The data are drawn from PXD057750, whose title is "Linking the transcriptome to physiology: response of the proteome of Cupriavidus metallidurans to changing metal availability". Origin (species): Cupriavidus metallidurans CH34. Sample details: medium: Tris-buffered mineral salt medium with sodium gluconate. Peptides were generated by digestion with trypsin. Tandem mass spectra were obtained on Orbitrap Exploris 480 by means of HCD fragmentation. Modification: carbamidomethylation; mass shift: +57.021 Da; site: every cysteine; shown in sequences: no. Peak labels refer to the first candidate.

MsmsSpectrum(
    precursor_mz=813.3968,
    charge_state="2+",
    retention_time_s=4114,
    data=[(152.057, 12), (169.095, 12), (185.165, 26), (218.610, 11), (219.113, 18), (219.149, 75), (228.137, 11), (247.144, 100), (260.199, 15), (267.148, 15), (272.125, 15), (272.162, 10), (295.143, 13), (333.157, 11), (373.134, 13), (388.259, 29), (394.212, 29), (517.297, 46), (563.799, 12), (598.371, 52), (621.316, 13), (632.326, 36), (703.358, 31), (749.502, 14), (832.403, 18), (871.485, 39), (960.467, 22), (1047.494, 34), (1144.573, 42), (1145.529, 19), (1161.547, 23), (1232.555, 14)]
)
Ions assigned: y2 +IK = 260.199 | y4 +GA = 388.259 | y5 +E = 517.297 | y6 +N[Deamidated] = 632.326 | y7 +A = 703.358 | y8 +E = 832.403 | y10 +GA = 960.467 | y11 +S = 1047.494 | y12 +N = 1161.547 | y13 +A = 1232.555 | b2 +VF = 247.144 | b3 +F = 394.212 | a2 = 219.149 | int(FA) = 219.113 | int(FF-CO) = 267.148 | int(AEA) = 272.125 | int(FF) = 295.143 | int(FAN) = 333.157 | int(AN[Deamidated]EG) = 373.134
Match: VFFANSGAEAN[Deamidated]EGAIK
Chance of being right: 99%
Not ruled out: n/a
PTMs: deamidation on N11; Precursor error: +3.5 ppm; Share of listed intensity explained: 67%; Protein match: Acetylornithine aminotransferase (argD, Q1LJE1); Location: 96-111; Protein's organism: Cupriavidus metallidurans; Order taken from the database: V1-F2, G7-A8, G13-A14, I15-K16